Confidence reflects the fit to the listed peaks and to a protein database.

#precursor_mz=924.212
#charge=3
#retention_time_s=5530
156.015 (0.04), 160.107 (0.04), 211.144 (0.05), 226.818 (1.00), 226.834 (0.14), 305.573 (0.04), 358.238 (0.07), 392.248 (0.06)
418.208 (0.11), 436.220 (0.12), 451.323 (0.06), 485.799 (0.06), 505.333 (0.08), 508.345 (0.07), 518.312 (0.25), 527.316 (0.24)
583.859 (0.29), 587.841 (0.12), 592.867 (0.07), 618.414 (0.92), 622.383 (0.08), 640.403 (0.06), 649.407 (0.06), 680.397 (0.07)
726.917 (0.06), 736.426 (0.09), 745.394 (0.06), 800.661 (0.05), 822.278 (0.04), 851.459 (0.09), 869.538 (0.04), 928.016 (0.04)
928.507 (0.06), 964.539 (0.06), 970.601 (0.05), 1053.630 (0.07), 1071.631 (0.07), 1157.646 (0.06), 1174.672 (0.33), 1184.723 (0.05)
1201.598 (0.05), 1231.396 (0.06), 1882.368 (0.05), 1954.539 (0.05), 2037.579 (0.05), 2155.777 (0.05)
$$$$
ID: [+304.2071]-SIIPPGTTLLAEVPLLDNNGK[+304.2071] 0.99
Modifications: a TMTpro tag on the N-terminus and a TMTpro tag on K21; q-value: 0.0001; Observed mass: 2769.614 Da
Fragment matches: internal-IP = 211.144 | b1+ = 392.248 | y1+ = 451.323 | b2+ = 505.333 | y2+ = 508.345 | y8++ = 587.841 | b3+ = 618.414 | y3+ = 622.383 | y4+ = 736.426 | y5+ = 851.459 | b6+ = 869.538 | y6+ = 964.539 | b7+ = 970.601 | b8-H2O+ = 1053.630 | b8+ = 1071.631 | y8-NH3+ = 1157.646 | y8+ = 1174.672 | b9+ = 1184.723

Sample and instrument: Protease used: trypsin. What were the spectra measured on? Orbitrap Fusion Lumos.